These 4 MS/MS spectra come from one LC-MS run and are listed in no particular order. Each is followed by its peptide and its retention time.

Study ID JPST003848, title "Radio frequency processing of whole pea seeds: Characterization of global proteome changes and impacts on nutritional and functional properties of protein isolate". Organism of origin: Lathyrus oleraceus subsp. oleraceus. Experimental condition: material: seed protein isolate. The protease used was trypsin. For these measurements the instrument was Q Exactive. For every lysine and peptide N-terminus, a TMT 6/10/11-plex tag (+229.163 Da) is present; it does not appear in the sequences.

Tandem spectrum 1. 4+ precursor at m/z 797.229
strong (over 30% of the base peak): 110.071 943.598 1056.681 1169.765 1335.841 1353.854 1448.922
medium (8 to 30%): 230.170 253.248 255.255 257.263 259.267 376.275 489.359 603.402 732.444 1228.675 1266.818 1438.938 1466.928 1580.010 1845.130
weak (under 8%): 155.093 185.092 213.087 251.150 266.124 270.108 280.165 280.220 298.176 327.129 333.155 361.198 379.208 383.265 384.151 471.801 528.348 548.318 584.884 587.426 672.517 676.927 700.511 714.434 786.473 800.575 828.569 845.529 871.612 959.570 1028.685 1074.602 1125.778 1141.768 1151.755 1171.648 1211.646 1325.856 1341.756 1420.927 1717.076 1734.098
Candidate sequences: {"KLQDILPSIIHQLGPDNLENLK": "99%"}
Ions assigned: imm. H = 110.071; internal-PS = 185.092; internal-PD = 213.087; cleaved tag = 230.170; internal-IH = 251.150; internal-HQ = 266.124; internal-GPD = 270.108; internal-LPS-H2O = 280.165; internal-LPS = 298.176; internal-PDN = 327.129; y1 = 376.275; internal-IHQ = 379.208; internal-GPDN = 384.151; y2 = 489.359; internal-PSIIH = 548.318; b1 = 587.426; y3 = 603.402; a2 = 672.517; b2 = 700.511; y4-H2O = 714.434; y4 = 732.444; a3 = 800.575; b3 = 828.569; y5 = 845.529; b4 = 943.598; y6 = 959.570; a5 = 1028.685; b5 = 1056.681; y7 = 1074.602; a6 = 1141.768; b6-H2O = 1151.755; b6 = 1169.765; y8 = 1171.648; y9-NH3 = 1211.646; y9 = 1228.675; b7 = 1266.818; a8 = 1325.856; b8-H2O = 1335.841; y10 = 1341.756; b8 = 1353.854; a9 = 1438.938; b9-H2O = 1448.922; b9 = 1466.928; b10 = 1580.010; b11 = 1717.076; b12 = 1845.130
Recorded at 83.7 min

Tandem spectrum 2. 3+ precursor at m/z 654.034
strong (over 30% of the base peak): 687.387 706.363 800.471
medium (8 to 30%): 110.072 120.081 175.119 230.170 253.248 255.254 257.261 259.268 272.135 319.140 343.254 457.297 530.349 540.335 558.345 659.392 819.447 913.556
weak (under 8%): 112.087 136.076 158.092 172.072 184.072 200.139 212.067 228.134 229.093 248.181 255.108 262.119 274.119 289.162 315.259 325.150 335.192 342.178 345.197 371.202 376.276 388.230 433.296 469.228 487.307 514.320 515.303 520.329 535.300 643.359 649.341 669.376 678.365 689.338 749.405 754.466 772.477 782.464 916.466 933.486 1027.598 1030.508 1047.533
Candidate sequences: {"LNTELLNNLGNFVNR": "99%"}
Ions assigned: imm. R-NH3 = 112.087; imm. F = 120.081; y1-NH3 = 158.092; internal-GN = 172.072; y1 = 175.119; internal-LN-CO = 200.139; internal-LN = 228.134; internal-NN = 229.093; cleaved tag = 230.170; internal-NF = 262.119; y2-NH3 = 272.135; y2 = 289.162; a1 = 315.259; internal-GNF = 319.140; internal-LNN = 342.178; b1 = 343.254; y3-NH3 = 371.202; y3 = 388.230; b2 = 457.297; a3 = 530.349; y4 = 535.300; b3-H2O = 540.335; b3 = 558.345; y5 = 649.341; a4 = 659.392; b4-H2O = 669.376; b4 = 687.387; y6-NH3 = 689.338; y6 = 706.363; a5 = 772.477; b5-H2O = 782.464; b5 = 800.471; y7 = 819.447; b6 = 913.556; y8-NH3 = 916.466; y8 = 933.486; b7 = 1027.598; y9-NH3 = 1030.508; y9 = 1047.533
Recorded at 78.4 min

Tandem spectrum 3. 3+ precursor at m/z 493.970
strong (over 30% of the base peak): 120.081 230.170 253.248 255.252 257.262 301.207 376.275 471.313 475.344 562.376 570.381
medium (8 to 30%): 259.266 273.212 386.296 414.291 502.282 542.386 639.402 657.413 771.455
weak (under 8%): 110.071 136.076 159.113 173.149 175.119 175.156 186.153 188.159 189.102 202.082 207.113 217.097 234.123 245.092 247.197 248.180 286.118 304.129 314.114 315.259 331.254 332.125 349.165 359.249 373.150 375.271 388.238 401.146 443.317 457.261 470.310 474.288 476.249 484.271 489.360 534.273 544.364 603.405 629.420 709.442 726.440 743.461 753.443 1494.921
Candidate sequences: {"AIGVSNFSVK": "99%"}
Ions assigned: imm. F = 120.081; internal-SN = 202.082; cleaved tag = 230.170; a1 = 273.212; b1 = 301.207; y1-NH3 = 359.249; y1 = 376.275; a2 = 386.296; b2 = 414.291; a3 = 443.317; b3 = 471.313; y2 = 475.344; a4 = 542.386; y3-H2O = 544.364; y3 = 562.376; b4 = 570.381; a5 = 629.420; b5-H2O = 639.402; b5 = 657.413; y4 = 709.442; a6 = 743.461; b6-H2O = 753.443; b6 = 771.455
Recorded at 55.1 min

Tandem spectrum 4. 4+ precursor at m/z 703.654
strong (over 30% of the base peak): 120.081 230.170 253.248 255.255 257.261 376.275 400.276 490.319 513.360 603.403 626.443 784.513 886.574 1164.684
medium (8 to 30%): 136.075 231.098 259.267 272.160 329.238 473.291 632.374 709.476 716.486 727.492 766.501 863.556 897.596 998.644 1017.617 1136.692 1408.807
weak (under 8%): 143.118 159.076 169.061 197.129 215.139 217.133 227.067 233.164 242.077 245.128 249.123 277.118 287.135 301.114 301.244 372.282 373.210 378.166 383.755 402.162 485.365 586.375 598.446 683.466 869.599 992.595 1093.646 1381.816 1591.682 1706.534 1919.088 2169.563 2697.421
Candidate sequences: {"VALITGITGQDGSYLTEFLLNK": "99%"}
Ions assigned: imm. F = 120.081; imm. Y = 136.075; internal-TG = 159.076; internal-IT-H2O = 197.129; internal-IT = 215.139; cleaved tag = 230.170; internal-TE = 231.098; internal-EF-CO = 249.123; internal-ITG = 272.160; internal-EF = 277.118; internal-TGQ = 287.135; internal-GQD = 301.114; a1 = 301.244; b1 = 329.238; a2 = 372.282; internal-TGIT = 373.210; y1 = 376.275; internal-TEF = 378.166; b2 = 400.276; internal-TGQD = 402.162; y2-NH3 = 473.291; a3 = 485.365; y2 = 490.319; b3 = 513.360; y3-NH3 = 586.375; a4 = 598.446; y3 = 603.403; b4 = 626.443; b5-H2O = 709.476; y4 = 716.486; b5 = 727.492; b6-H2O = 766.501; b6 = 784.513; y5 = 863.556; a7 = 869.599; b7 = 897.596; y6 = 992.595; b8 = 998.644; y7 = 1093.646
Recorded at 100.0 min